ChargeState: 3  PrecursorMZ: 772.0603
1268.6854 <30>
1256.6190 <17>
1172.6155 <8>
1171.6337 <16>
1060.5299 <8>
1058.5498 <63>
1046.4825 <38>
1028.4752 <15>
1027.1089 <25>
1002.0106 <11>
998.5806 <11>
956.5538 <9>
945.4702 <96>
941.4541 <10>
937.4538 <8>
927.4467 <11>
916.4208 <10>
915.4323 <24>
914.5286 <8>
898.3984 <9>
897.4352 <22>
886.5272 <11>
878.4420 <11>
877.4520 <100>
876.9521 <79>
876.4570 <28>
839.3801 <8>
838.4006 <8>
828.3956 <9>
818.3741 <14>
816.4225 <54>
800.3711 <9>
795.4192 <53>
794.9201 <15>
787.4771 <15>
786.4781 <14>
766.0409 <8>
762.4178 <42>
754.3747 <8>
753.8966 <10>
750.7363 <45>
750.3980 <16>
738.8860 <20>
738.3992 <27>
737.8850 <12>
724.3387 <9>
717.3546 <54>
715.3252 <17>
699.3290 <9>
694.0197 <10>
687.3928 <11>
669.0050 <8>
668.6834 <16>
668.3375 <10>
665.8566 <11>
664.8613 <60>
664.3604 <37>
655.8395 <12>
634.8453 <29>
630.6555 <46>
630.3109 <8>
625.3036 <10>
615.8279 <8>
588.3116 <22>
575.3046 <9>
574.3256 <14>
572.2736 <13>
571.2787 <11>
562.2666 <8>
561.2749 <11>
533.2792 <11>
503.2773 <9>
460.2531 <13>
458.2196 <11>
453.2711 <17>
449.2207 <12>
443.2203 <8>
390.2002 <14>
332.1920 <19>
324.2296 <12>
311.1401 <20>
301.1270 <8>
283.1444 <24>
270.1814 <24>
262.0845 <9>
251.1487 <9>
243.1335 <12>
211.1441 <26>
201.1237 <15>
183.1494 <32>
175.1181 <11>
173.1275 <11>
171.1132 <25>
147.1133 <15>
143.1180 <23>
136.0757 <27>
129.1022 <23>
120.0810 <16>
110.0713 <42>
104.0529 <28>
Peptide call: DIKDNEISMPILEVEQQGGAK, probability 99%
Calculated monoisotopic mass: 2313.1522 Da
Bond coverage: 12 of 20
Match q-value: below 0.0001
Taxon: Cellulophaga lytica
Residues whose order the peaks leave open: D1-E6, I7-S8, G18-A20
Annotation: y9+ at 945.4702, y10+ at 1058.5498, y7+ at 717.3546, y8+ at 816.4225, b9+ at 1046.4825, y12+ at 1268.6854, y12++ at 634.8453, immonium M at 104.0529, b8+ at 915.4323, y1-H2O+ at 129.1022, b8-H2O+ at 897.4352, y6+ at 588.3116, y4+ at 332.1920, int PILE at 453.2711, b11+ at 1256.6190, b6+ at 715.3252, y11+ at 1171.6337, b9-H2O+ at 1028.4752, y1+ at 147.1133, a2+ at 201.1237, b10++ at 572.2736, y5+ at 460.2531, b8-H2O++ at 449.2207, int PIL at 324.2296, y6-NH3+ at 571.2787, b8++ at 458.2196, y9-H2O+ at 927.4467, y5-NH3+ at 443.2203

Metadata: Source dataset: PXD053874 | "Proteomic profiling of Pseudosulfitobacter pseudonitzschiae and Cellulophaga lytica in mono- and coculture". Species in the dataset: Cellulophaga lytica and Pseudosulfitobacter pseudonitzschiae. Sample details: material: cells from agar colonies; medium: RMAR agar (1.2% agar). Protein digestion was performed with trypsin. MS/MS on Orbitrap Exploris 480, fragmentation by HCD.